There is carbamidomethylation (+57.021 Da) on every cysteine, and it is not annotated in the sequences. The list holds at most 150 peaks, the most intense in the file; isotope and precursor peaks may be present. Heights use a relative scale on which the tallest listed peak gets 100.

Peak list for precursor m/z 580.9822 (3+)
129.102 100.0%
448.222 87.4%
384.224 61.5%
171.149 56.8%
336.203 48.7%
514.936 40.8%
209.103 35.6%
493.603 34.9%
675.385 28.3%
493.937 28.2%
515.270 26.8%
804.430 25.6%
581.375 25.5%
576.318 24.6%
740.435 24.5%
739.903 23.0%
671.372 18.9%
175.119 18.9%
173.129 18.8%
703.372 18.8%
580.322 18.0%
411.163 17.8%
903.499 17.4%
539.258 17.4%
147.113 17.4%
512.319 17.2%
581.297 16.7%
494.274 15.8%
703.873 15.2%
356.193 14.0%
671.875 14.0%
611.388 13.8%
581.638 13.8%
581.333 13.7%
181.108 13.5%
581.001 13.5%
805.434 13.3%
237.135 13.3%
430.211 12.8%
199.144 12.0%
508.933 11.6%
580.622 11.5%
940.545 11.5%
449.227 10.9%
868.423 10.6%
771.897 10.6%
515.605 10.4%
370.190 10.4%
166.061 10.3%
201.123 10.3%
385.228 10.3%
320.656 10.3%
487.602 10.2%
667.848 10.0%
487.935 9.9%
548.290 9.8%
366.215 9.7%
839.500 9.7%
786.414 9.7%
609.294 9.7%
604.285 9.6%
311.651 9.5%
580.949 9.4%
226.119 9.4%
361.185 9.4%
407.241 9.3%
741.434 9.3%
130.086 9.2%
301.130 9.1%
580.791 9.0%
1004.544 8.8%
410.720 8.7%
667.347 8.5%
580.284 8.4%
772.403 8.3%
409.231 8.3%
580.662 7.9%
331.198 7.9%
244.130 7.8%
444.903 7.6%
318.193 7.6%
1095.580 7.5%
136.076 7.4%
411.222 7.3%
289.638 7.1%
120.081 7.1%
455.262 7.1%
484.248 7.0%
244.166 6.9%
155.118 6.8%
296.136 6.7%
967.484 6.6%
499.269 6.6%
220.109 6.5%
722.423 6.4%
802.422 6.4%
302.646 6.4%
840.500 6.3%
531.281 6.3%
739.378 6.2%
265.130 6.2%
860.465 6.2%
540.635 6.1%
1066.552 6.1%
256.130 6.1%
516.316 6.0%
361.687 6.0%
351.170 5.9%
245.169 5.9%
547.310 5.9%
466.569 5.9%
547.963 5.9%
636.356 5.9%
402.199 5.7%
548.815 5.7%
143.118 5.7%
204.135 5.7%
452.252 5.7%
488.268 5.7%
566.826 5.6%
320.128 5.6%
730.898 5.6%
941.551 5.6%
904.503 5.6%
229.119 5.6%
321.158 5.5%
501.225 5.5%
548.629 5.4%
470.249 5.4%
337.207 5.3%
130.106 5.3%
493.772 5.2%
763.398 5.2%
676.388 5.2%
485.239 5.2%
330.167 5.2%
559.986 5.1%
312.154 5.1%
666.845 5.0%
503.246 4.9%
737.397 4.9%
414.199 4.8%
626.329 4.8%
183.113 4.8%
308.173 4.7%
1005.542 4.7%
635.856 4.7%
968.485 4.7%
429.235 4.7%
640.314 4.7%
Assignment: VVHASDKTVEVKPGM(+15.99)K 99%
PTMs: oxidation on M15 | Formula: C75H129N21O24S | Calculated monoisotopic mass: 1739.9240 Da | Precursor mass error: +0.4 ppm | Bonds covered: 13 of 15 | Protein: Histone acetyltransferase p300 (EP300, Q09472) | Residues: 1325-1340 | Order not fixed by the main ion series: S5-D6, G14-M15
Assigned peaks:
ion	m/z
y1-H2O	129.10
y4	448.22
y4-CH4SO	384.22
a2	171.15
b3	336.20
y14+++	514.94
y6	675.39
y14+++ M+1	515.27
y7	804.43
y5	576.32
y7-CH4SO	740.44
y14-CH4SO++	739.90
y13-CH4SO++	671.37
y13++	703.37
int. HASD	411.16
y8	903.50
y1	147.11
y5-CH4SO	512.32
y13++ M+1	703.87
y13-CH4SO++ M+1	671.88
y6-CH4SO	611.39
y7 M+1	805.43
y4-H2O	430.21
b2	199.14
y9-CH4SO	940.55
y4 M+1	449.23
y14++	771.90
y14+++ M+2	515.61
y4-CH4SO M+1	385.23
y12++	667.85
y8-CH4SO	839.50
y7-H2O	786.41
b6	609.29
b4	407.24
y7-CH4SO M+1	741.43
y1-NH3	130.09
y9	1004.54
b8-H2O++	410.72
y14++ M+1	772.40
b3-H2O	318.19
b8-H2O++ M+1	411.22
int. HAS	296.14
y8-CH4SO M+1	840.50
b10	1066.55
y3	351.17
y15+++	547.96
y12-CH4SO++ M+1	636.36
int. ASDK	402.20
y8++	452.25
y10++	566.83
y9-CH4SO M+1	941.55
y8 M+1	904.50
b3 M+1	337.21
y1-H2O M+1	130.11
y9-H2O++	493.77
y6 M+1	676.39
int. TVE	330.17
int. TVE-H2O	312.15
b7	737.40
int. VHA	308.17
y9 M+1	1005.54
y12-CH4SO++	635.86
int. TVEV	429.24

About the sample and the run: Sample species: Homo sapiens. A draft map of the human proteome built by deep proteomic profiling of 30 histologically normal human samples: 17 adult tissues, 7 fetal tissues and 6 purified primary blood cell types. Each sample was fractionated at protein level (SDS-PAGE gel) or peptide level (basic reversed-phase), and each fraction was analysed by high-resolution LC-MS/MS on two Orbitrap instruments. Conditions of this sample: clinical group: histologically normal; time: adult; material: natural killer cells; extract: basic reversed-phase peptide fractionation; method: basic reversed-phase fractionation, LTQ Orbitrap Elite; fraction: 24. Protease for the digest: trypsin. The fragmentation method was HCD.